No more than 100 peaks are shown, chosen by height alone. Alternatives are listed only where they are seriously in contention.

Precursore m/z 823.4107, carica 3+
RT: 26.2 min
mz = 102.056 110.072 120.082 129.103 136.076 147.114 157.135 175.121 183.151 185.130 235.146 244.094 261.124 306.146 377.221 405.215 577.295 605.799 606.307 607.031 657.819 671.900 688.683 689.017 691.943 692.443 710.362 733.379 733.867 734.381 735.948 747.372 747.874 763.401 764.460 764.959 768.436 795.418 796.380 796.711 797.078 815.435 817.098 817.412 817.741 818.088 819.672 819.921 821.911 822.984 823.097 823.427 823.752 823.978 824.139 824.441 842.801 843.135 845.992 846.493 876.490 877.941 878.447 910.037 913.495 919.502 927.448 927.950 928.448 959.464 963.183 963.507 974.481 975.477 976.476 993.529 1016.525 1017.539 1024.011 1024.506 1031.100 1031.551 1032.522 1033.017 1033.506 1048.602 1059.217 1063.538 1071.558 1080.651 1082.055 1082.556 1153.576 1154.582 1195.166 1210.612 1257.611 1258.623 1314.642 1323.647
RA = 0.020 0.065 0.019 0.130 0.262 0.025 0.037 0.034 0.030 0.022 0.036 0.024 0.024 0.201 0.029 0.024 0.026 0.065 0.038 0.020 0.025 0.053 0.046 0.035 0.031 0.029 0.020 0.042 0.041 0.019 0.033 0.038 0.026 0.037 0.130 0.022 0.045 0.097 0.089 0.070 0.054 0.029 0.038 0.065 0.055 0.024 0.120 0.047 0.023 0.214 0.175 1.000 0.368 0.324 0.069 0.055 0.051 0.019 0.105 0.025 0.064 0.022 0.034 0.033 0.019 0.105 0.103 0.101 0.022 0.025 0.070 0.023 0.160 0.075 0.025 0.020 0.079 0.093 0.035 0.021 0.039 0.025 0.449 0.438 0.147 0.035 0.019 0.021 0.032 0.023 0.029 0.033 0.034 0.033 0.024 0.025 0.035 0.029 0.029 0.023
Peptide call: AAYVPIPDRVEYTHDVQGFYK, probability 0.90
Mods: none | Theoretical neutral mass: 2467.2172 Da | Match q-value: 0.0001
Annotated peaks: y1 +K (147.114) | y10 (1257.611) | y15++ (927.448) | y17++ +PI (1032.522) | y18++ +V (1082.055) | b3 +AAY (306.146) | b4 +V (405.215) | y1-H2O (129.103) | y17-NH3++ (1024.011) | a4 (377.221) | prec-H2O+++ (817.412) | immonium E (102.056) | immonium H (110.072) | immonium F (120.082) | immonium Y (136.076) | prec-H2O+++ M+1 (817.741) | y15++ M+1 (927.950) | y15++ M+2 (928.448) | y17-NH3++ M+1 (1024.506) | y17++ M+1 (1033.017) | y18++ M+1 (1082.556) | y10 M+1 (1258.623)
Probably mixed in: AIAAAREAFDHGPWPNMQVTER/3 at m/z 823.07, with y1 (175.121) | b2 (185.130) | y8 (974.481) | b10 (1016.525) | b11 (1153.576) | b12 (1210.612) | y11 (1314.642)

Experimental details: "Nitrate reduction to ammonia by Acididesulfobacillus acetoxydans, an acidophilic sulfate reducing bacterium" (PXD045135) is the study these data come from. Organism of origin: Acididesulfobacillus acetoxydans. Sample details: strain: DSM 29876; material: cells; medium: anoxic basal medium with glycerol and yeast extract; time: mid-exponential phase; treatment: sulfate as electron acceptor (20 mM sulfate). Digest: trypsin. Precursors were fragmented using HCD; instrument: Orbitrap Exploris 480.